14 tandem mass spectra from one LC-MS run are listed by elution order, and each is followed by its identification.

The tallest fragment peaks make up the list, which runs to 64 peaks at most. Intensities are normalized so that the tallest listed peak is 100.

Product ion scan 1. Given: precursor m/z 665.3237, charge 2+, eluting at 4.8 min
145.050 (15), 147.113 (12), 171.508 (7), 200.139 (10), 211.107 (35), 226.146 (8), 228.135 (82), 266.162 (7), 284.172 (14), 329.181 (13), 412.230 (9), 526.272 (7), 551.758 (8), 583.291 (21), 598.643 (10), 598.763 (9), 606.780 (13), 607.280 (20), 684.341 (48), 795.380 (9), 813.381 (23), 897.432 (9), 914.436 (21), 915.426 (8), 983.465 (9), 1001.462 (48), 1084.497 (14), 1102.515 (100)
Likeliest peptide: VQTSTETGNQHK
How sure: secure, 99%
Modifications: none
Chemical formula: C53H88N18O22
Error: +0.6 ppm
Share of listed intensity explained: 89%
Backbone bonds with an ion: 10 of 11
Annotated peaks: y1+ at 147.113 | a2+ at 200.139 | b2-NH3+ at 211.107 | b2+ at 228.135 | y2-H2O+ at 266.162 | y2+ at 284.172 | b3+ at 329.181 | y3+ at 412.230 | y4+ at 526.272 | y10++ at 551.758 | y5+ at 583.291 | y11-H2O++ at 606.780 | y11-NH3++ at 607.280 | y6+ at 684.341 | y7-H2O+ at 795.380 | y7+ at 813.381 | y8+ at 914.436 | y9-H2O+ at 983.465 | y9+ at 1001.462 | y10-H2O+ at 1084.497 | y10+ at 1102.515

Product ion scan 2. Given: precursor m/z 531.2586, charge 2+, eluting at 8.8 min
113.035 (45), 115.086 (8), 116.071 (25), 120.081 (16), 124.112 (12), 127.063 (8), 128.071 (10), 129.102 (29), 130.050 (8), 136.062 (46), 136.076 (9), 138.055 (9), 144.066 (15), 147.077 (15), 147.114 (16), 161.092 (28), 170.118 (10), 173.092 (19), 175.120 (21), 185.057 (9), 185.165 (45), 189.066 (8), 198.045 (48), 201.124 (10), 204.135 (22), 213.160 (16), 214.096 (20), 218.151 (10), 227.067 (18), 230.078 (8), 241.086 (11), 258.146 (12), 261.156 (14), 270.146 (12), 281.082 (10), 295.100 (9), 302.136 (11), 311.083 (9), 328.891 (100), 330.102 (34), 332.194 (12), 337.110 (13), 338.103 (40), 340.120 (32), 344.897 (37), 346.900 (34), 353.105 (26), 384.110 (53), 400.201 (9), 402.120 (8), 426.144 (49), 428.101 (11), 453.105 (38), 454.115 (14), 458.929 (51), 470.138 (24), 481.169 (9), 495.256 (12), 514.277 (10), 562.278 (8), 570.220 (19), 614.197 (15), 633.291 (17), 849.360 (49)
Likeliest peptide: VLSEGNADEK
How sure: probable, 90%
Modifications: none
Chemical formula: C43H72N12O19
Error: -1.0 ppm
Share of listed intensity explained: 13%
Backbone bonds with an ion: 3 of 9
Annotated peaks: y1-H2O+ at 129.102 | y1+ at 147.114 | a2+ at 185.165 | b2+ at 213.160 | y2-H2O+ at 258.146 | y6+ at 633.291 | y8+ at 849.360

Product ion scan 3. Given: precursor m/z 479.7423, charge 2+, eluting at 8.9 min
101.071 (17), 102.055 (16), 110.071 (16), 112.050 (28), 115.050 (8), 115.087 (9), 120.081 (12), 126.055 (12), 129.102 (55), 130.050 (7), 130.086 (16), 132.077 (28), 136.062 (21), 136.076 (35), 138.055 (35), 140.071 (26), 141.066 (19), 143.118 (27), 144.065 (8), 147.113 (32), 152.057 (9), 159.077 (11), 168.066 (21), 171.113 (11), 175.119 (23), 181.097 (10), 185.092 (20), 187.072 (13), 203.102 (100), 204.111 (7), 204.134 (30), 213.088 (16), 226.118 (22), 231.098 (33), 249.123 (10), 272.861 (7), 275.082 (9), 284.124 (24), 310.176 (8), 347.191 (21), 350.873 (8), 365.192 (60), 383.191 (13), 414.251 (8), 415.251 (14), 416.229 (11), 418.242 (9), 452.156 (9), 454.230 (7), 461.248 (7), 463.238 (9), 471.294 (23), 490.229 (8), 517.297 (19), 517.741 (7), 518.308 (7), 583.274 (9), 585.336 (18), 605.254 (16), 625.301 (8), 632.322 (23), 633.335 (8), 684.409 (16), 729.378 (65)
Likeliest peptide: NC[Carbamidomethyl]VNPQVK
How sure: probable, 90%
Modifications: carbamidomethylation on C2
Chemical formula: C39H67N13O13S
Error: -0.2 ppm
Share of listed intensity explained: 15%
Backbone bonds with an ion: 4 of 7
Annotated peaks: immonium Q at 101.071 | y1-H2O+ at 129.102 | y1-NH3+ at 130.086 | y1+ at 147.113 | b2+ at 275.082 | y4+ at 471.294 | y5+ at 585.336 | y6+ at 684.409

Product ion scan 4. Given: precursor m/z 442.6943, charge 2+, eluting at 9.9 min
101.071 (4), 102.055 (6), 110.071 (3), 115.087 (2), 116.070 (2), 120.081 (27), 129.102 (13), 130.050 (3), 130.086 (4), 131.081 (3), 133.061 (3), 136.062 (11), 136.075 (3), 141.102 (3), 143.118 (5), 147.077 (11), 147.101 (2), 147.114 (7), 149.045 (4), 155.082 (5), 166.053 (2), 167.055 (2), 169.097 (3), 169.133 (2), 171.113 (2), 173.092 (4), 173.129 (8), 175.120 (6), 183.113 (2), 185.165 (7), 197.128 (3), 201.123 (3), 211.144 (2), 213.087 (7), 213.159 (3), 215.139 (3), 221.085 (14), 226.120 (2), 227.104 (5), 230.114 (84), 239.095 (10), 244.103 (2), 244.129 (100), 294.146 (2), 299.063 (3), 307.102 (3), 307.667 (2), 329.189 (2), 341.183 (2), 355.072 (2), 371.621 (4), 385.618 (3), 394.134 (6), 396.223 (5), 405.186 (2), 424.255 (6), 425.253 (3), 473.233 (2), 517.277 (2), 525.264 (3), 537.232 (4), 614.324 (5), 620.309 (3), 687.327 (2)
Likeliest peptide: EAFDQM[Oxidation]K
How sure: probable, 90%
Modifications: oxidation on M6
Chemical formula: C37H57N9O14S
Error: -0.6 ppm
Share of listed intensity explained: 16%
Backbone bonds with an ion: 3 of 6
Annotated peaks: immonium Q at 101.071 | a1+ at 102.055 | immonium F at 120.081 | y1-H2O+ at 129.102 | y1-NH3+ at 130.086 | y1+ at 147.114 | a2+ at 173.092 | y2+ at 294.146 | y3-NH3+ at 405.186 | y4-CH4SO+ at 473.233 | y4+ at 537.232

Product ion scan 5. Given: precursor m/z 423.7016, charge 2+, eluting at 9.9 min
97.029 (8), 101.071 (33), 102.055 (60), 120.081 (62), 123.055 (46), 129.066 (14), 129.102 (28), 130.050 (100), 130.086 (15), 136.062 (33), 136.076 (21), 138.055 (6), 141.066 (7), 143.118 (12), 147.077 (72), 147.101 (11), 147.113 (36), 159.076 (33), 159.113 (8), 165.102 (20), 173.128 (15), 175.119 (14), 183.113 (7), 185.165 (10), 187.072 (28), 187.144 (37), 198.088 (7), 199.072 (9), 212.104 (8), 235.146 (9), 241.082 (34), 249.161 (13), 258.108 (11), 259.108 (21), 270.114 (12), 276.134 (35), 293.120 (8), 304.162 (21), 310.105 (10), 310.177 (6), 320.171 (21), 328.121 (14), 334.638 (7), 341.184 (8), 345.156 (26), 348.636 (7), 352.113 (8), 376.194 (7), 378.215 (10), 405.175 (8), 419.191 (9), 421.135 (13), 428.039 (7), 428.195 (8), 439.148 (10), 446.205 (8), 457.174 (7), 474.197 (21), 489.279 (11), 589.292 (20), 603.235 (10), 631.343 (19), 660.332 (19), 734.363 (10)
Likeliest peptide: DAAGIDER
How sure: probable, 90%
Modifications: none
Chemical formula: C33H55N11O15
Error: +0.9 ppm
Share of listed intensity explained: 18%
Backbone bonds with an ion: 5 of 7
Annotated peaks: immonium E at 102.055 | a2+ at 159.076 | y1+ at 175.119 | b2+ at 187.072 | b3+ at 258.108 | y2+ at 304.162 | y3+ at 419.191 | y5+ at 589.292 | y6+ at 660.332

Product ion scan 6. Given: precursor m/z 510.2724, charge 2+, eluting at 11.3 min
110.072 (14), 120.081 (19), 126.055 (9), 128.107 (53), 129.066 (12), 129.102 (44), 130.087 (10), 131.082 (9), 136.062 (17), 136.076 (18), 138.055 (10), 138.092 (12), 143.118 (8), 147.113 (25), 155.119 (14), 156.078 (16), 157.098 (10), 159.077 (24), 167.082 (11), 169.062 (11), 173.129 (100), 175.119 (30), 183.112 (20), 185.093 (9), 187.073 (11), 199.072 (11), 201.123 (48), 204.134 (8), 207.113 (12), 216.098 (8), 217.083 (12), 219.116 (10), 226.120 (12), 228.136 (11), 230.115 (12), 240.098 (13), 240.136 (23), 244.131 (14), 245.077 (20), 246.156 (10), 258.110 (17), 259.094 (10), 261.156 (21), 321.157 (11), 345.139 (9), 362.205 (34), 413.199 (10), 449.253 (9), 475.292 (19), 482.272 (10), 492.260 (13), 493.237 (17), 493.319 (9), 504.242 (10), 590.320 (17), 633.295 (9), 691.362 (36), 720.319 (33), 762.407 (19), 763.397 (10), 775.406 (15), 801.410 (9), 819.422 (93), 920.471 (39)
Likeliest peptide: VTGATDLTNK
How sure: secure, 99%
Modifications: none
Chemical formula: C42H74N12O17
Error: +0.7 ppm
Share of listed intensity explained: 55%
Backbone bonds with an ion: 9 of 9
Annotated peaks: internal-GA at 129.066 | y1-H2O+ at 129.102 | y1-NH3+ at 130.087 | internal-TG-CO at 131.082 | y1+ at 147.113 | internal-TG at 159.077 | a2+ at 173.129 | b2-H2O+ at 183.112 | internal-TD-H2O at 199.072 | b2+ at 201.123 | internal-TN at 216.098 | internal-TD at 217.083 | internal-TGA at 230.115 | b3-H2O+ at 240.136 | y2-NH3+ at 244.131 | y2+ at 261.156 | internal-GATD at 345.139 | y3+ at 362.205 | y4+ at 475.292 | y5+ at 590.320 | y6+ at 691.362 | y7+ at 762.407 | y8-H2O+ at 801.410 | y8+ at 819.422 | y9+ at 920.471

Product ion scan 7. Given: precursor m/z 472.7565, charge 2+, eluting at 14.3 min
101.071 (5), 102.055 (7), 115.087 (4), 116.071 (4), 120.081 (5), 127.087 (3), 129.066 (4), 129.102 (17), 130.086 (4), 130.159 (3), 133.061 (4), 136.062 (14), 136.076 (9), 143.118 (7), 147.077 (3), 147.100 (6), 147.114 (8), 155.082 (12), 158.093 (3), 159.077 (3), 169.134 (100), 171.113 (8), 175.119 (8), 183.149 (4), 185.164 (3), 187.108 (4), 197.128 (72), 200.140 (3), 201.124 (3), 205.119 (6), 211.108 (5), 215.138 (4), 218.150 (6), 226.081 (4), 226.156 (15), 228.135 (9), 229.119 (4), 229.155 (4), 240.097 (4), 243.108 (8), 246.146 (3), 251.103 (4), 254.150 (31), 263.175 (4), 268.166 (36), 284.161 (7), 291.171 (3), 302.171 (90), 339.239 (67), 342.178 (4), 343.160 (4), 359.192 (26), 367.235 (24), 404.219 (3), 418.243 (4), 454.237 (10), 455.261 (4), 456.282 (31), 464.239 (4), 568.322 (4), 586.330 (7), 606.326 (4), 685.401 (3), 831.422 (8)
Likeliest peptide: LGEQLDAAK
How sure: probable, 90%
Modifications: none
Chemical formula: C40H69N11O15
Error: +1.0 ppm
Share of listed intensity explained: 10%
Backbone bonds with an ion: 5 of 8
Annotated peaks: immonium Q at 101.071 | immonium E at 102.055 | y1-H2O+ at 129.102 | y1-NH3+ at 130.086 | a2+ at 143.118 | y1+ at 147.114 | b2+ at 171.113 | y2-H2O+ at 200.140 | y2-NH3+ at 201.124 | y2+ at 218.150 | y4+ at 404.219 | y8+ at 831.422

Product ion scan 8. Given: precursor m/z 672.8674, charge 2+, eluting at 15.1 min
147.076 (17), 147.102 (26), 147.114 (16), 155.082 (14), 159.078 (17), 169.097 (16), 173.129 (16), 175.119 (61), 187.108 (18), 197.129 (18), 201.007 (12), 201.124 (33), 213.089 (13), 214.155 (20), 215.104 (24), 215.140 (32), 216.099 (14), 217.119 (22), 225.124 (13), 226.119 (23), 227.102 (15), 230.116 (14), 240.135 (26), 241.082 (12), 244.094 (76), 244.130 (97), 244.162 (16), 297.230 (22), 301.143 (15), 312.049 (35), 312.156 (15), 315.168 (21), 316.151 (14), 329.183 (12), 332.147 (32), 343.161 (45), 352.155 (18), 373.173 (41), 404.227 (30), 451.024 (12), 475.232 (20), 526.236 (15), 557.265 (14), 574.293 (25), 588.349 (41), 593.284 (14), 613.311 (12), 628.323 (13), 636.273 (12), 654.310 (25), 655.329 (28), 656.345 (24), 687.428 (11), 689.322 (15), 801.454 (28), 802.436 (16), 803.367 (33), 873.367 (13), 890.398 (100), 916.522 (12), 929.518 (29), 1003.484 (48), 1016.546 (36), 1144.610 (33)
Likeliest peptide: VTGASQNVAISAAR
How sure: secure, 99%
Modifications: none
Chemical formula: C55H97N19O20
Error: +3.4 ppm
Share of listed intensity explained: 23%
Backbone bonds with an ion: 7 of 13
Annotated peaks: a2+ at 173.129 | y1+ at 175.119 | b2+ at 201.124 | internal-GAS at 216.099 | internal-TGA at 230.116 | b3-H2O+ at 240.135 | b4+ at 329.183 | y4+ at 404.227 | y6+ at 588.349 | y8+ at 801.454 | y9+ at 929.518 | y10+ at 1016.546 | y12+ at 1144.610

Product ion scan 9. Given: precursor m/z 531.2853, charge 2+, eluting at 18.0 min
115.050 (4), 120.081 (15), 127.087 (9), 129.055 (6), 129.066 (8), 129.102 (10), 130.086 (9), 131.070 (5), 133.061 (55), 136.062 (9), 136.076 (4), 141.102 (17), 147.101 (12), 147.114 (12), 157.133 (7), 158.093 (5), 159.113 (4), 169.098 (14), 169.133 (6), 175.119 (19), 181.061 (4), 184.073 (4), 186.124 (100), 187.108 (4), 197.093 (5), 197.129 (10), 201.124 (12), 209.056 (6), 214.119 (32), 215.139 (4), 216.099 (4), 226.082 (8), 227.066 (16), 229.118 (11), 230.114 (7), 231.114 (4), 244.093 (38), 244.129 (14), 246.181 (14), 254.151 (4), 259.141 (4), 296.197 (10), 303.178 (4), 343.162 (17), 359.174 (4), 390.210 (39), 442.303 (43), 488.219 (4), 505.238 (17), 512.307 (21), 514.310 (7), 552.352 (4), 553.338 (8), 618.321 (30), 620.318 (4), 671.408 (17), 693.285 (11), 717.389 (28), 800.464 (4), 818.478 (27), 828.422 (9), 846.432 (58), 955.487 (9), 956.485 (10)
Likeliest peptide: DQFTQPVVK
How sure: secure, 99%
Modifications: none
Chemical formula: C48H76N12O15
Error: +0.7 ppm
Share of listed intensity explained: 25%
Backbone bonds with an ion: 5 of 8
Annotated peaks: immonium F at 120.081 | y1-H2O+ at 129.102 | y1-NH3+ at 130.086 | y1+ at 147.114 | a2+ at 216.099 | b2-H2O+ at 226.082 | b2-NH3+ at 227.066 | b2+ at 244.093 | y2+ at 246.181 | internal-PVV at 296.197 | y4+ at 442.303 | y5-NH3+ at 553.338 | y6+ at 671.408 | y7-H2O+ at 800.464 | y7+ at 818.478
Likely co-fragmented peptide: NVEVLDSGAR [z=2] - y1+ at 175.119 | b2+ at 214.119 | y3+ at 303.178 | b3+ at 343.162 | y4+ at 390.210 | y5+ at 505.238 | y6+ at 618.321 | y7+ at 717.389 | y8+ at 846.432

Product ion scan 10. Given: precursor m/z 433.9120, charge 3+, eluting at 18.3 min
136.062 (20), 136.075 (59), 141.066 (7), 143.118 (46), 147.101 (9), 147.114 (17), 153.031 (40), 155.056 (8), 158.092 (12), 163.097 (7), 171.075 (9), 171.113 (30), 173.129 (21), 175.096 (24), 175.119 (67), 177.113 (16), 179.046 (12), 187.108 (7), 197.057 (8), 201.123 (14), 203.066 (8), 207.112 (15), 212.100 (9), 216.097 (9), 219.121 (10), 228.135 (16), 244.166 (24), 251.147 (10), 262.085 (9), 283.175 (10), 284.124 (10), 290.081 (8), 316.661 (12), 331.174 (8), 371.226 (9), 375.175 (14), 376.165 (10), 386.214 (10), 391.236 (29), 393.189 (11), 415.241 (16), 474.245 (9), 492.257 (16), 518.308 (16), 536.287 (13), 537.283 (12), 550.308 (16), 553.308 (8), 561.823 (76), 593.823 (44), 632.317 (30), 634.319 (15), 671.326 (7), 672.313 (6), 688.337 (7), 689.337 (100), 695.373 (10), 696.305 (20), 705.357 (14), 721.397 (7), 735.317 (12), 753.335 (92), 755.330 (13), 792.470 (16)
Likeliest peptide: ISSRPLM[Oxidation]LPNR
How sure: probable, 90%
Modifications: oxidation on M7
Chemical formula: C55H98N18O16S
Error: +1.0 ppm
Share of listed intensity explained: 23%
Backbone bonds with an ion: 4 of 10
Annotated peaks: y1-NH3+ at 158.092 | a2+ at 173.129 | y1+ at 175.119 | b2+ at 201.123 | y3+ at 386.214 | y9-CH4SO++ at 518.308 | y9++ at 550.308 | y10-CH4SO++ at 561.823 | y10++ at 593.823 | y7-CH4SO+ at 792.470

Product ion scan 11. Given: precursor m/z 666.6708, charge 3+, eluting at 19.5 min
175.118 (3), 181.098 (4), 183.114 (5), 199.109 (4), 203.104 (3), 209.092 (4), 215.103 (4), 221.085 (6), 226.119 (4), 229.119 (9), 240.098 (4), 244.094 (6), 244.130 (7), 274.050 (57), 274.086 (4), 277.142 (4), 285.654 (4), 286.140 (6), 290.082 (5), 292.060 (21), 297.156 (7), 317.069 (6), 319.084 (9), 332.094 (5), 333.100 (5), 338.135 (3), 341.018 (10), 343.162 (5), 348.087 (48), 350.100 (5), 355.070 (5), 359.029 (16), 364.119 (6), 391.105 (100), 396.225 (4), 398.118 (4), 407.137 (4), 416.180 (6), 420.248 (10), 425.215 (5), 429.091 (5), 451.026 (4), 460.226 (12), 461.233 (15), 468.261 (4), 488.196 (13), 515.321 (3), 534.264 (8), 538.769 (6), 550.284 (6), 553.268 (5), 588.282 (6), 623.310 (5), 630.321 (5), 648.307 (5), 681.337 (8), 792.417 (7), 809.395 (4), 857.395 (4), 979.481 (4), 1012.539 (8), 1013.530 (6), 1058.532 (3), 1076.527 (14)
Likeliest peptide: GAPAQQQQLPTESM[Oxidation]GPTLK
How sure: probable, 90%
Modifications: oxidation on M14
Chemical formula: C84H140N24O30S
Error: +0.9 ppm
Share of listed intensity explained: 12%
Backbone bonds with an ion: 9 of 18
Annotated peaks: b3+ at 226.119 | b4+ at 297.156 | b5+ at 425.215 | y5+ at 515.321 | y10++ at 538.769 | b6+ at 553.268 | b7+ at 681.337 | b8+ at 809.395 | y9+ at 979.481 | y10-CH4SO+ at 1012.539 | y10-H2O+ at 1058.532 | y10+ at 1076.527

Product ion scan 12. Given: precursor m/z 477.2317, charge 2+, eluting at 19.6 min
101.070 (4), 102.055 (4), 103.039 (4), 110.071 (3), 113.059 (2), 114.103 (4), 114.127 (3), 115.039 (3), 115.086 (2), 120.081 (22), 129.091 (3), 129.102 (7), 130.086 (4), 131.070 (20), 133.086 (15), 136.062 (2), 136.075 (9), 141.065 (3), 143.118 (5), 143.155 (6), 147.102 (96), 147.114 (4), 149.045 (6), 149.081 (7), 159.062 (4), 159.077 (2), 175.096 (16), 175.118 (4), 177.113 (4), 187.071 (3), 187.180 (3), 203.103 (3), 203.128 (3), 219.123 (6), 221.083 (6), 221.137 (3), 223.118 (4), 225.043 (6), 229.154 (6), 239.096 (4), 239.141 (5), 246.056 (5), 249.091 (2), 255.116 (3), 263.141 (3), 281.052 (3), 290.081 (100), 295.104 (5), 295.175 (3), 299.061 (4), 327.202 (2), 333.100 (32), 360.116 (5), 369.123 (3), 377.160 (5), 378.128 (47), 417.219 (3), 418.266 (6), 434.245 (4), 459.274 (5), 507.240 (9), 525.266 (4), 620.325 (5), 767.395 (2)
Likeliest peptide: ADFLSSADK
How sure: probable, 90%
Modifications: none
Chemical formula: C41H64N10O16
Error: -1.4 ppm
Share of listed intensity explained: 10%
Backbone bonds with an ion: 4 of 8
Annotated peaks: immonium F at 120.081 | y1-H2O+ at 129.102 | y1-NH3+ at 130.086 | y1+ at 147.114 | a2+ at 159.077 | b2+ at 187.071 | y5+ at 507.240 | y6+ at 620.325 | y7+ at 767.395

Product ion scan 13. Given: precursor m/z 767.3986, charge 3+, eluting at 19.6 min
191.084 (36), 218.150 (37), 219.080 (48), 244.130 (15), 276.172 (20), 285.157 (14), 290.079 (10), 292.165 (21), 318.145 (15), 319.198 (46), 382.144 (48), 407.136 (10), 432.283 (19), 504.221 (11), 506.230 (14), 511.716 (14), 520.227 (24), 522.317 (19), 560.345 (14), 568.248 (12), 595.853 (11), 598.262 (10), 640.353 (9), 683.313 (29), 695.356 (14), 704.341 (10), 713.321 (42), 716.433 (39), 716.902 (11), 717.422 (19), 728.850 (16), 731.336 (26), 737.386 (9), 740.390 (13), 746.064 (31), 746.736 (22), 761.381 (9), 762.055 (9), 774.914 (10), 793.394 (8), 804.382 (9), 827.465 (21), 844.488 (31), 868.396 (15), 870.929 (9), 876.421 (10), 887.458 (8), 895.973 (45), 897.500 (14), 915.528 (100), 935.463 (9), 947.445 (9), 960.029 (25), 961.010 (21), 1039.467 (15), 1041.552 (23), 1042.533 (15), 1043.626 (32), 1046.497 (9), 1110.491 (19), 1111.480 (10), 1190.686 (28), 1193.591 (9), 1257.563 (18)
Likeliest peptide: M[Oxidation]AYKGSVDNGAFKAQGVQLTAK
How sure: secure, 99%
Modifications: oxidation on M1
Chemical formula: C100H162N28O32S
Error: +4.7 ppm
Share of listed intensity explained: 70%
Backbone bonds with an ion: 14 of 21
Annotated peaks: a2+ at 191.084 | y2+ at 218.150 | b2+ at 219.080 | internal-GSV at 244.130 | internal-FK at 276.172 | internal-QGV at 285.157 | internal-YK at 292.165 | b3-CH4SO+ at 318.145 | y3+ at 319.198 | b3+ at 382.144 | y4+ at 432.283 | b10-NH3++ at 511.716 | b10++ at 520.227 | y10++ at 522.317 | y5+ at 560.345 | y11++ at 595.853 | y19+++ at 640.353 | y7+ at 716.433 | y14++ at 716.902 | b14++ at 728.850 | p-CH4SO+++ at 746.064 | p-H2O+++ at 761.381 | y8-NH3+ at 827.465 | y8+ at 844.488 | b8+ at 868.396 | b17++ at 870.929 | y18-NH3++ at 887.458 | y18++ at 895.973 | y9+ at 915.528 | y19++ at 960.029 | b10+ at 1039.467 | y20++ at 1041.552 | y10+ at 1043.626 | b11-CH4SO+ at 1046.497 | b11+ at 1110.491 | y11+ at 1190.686 | b12+ at 1257.563

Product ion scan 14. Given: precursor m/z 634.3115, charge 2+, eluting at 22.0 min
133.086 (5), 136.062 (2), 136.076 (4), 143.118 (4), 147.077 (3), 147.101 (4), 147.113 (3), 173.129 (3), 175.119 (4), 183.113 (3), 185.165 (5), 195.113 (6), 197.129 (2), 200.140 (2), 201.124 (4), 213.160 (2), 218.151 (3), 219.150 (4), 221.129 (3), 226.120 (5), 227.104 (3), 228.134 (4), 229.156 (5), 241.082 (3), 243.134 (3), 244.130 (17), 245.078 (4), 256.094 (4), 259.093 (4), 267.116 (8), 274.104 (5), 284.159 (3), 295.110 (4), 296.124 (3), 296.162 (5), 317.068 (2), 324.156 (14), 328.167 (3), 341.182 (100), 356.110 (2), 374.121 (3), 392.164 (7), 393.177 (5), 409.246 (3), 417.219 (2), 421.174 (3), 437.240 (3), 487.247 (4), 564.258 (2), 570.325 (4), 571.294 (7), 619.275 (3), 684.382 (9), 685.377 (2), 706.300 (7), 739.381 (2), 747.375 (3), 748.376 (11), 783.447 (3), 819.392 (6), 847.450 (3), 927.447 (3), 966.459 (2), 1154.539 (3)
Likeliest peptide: ISTFLSNGDDAK
How sure: probable, 90%
Modifications: none
Chemical formula: C54H86N14O21
Error: -0.6 ppm
Share of listed intensity explained: 11%
Backbone bonds with an ion: 8 of 11
Annotated peaks: y1+ at 147.113 | a2+ at 173.129 | b2-H2O+ at 183.113 | y2-H2O+ at 200.140 | b2+ at 201.124 | y2+ at 218.151 | b3-H2O+ at 284.159 | y6+ at 619.275 | y7+ at 706.300 | y8+ at 819.392 | y9+ at 966.459 | y11+ at 1154.539

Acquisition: enzyme=trypsin. These are HCD spectra acquired on Orbitrap Exploris 240.